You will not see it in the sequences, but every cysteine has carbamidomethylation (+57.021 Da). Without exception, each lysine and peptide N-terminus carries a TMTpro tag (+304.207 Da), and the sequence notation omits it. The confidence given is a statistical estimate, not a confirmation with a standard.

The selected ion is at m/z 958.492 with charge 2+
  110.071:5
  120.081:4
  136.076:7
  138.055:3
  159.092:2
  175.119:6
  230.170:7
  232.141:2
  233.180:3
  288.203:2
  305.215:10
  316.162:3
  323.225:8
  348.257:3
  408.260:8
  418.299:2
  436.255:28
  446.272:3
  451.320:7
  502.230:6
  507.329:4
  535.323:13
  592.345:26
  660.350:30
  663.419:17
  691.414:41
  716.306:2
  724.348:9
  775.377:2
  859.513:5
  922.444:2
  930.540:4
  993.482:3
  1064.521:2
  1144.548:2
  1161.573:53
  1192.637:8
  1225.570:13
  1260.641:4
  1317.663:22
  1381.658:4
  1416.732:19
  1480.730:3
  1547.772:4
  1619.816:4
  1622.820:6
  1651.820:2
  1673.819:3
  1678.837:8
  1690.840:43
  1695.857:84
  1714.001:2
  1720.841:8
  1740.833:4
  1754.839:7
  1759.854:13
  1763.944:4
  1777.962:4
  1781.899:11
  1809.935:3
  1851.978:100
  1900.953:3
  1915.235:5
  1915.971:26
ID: MVGVPAAFDM(ox)MLTGR
Reliability: low
Other candidates: MVGVPAAFDMM(ox)LTGR [low]
The site of the modification is ambiguous.
Protein match: Trifunctional enzyme subunit alpha, mitochondrial (Hadha, Q64428) | Measured neutral mass: 1914.969 Da
Matched peaks under the best match:
  175.119 y1 +R
  232.141 y2 +G
  446.272 y4 +LT
  724.348 y6 +M(ox)M
  1225.570 y11
  1381.658 y13 +GV
  1480.730 y14 +V
  436.255 b1 +M
  535.323 b2 +V
  592.345 b3 +G
  691.414 b4 +V
  930.540 b7 +PAA
  1192.637 b9 +FD
  316.162 y3-NH3
  660.350 y6-CH4SO
  775.377 y7-CH4SO
  922.444 y8-CH4SO
  993.482 y9-CH4SO
  1064.521 y10-CH4SO
  1161.573 y11-CH4SO
  1260.641 y12-CH4SO
  1317.663 y13-CH4SO
  1416.732 y14-CH4SO
  408.260 a1
  507.329 a2
  663.419 a4
  1915.971 precursor
  502.230 internal PAAFD
  120.081 Imm-F
  305.215 cleaved tag

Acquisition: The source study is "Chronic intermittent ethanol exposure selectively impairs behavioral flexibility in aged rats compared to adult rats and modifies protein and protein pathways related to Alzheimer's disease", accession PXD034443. The material is from Rattus norvegicus. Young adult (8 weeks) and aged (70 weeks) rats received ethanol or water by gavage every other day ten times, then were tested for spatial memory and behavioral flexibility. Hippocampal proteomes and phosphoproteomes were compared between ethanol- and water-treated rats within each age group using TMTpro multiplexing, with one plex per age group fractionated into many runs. Experimental condition: material: hippocampus; time: young adult (8 weeks old at start); tmt mix: ethanol gavage and water gavage rats; fraction: 13. Digestion of the proteins employed trypsin. The mass spectrometer used for acquisition was Q Exactive HF.